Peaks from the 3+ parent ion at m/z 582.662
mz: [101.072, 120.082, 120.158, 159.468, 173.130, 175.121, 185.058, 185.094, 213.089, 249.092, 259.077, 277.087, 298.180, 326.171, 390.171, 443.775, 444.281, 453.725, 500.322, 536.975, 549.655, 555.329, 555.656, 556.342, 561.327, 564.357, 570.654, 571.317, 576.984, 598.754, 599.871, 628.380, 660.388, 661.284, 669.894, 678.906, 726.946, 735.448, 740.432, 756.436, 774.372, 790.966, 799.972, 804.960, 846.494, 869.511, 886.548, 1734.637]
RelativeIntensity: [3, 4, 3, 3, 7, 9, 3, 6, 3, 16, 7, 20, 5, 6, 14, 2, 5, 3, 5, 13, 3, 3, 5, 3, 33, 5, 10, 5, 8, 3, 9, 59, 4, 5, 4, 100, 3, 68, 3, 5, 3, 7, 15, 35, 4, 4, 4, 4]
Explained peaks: 101.07: Q immonium; 175.12: y1+; 213.09: b2-CH4SO+; 249.09: a2+; 259.08: b2-H2O+; 277.09: b2+; 326.17: b3-CH4SO+; 390.17: b3+; 443.78: y7++; 500.32: y8++; 561.33: precursor-CH4SO+++; 564.36: y9++; 576.98: precursor-NH3+++; 599.87: y10++; 628.38: y11++; 660.39: y5+; 669.89: y12-H2O++; 678.91: y12++; 726.95: y13-NH3++; 735.45: y13++; 756.44: y6-NH3+; 790.97: y14-H2O++; 799.97: y14++; 869.51: y7-NH3+; 886.55: y7+
First choice: M[Oxidation]ELTGAQILLESLRR
P(correct): 0.99
Competing matches: -
Explained intensity: 76%
Bond coverage: 10 of 14
From protein: Acetolactate synthase (ilvB, A0A4P6HKF5)
Protein positions: 1-15
Measured neutral mass: 1744.964 Da

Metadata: Sample details: material: cells; genotype: wild type; treatment: electron donor: methanol; dose: 20 mM; medium: sulfate basal medium with cobalt and vitamin B12; time: mid-exponential phase. Cleavage enzyme: trypsin. Measured on Orbitrap Exploris 480 (HCD).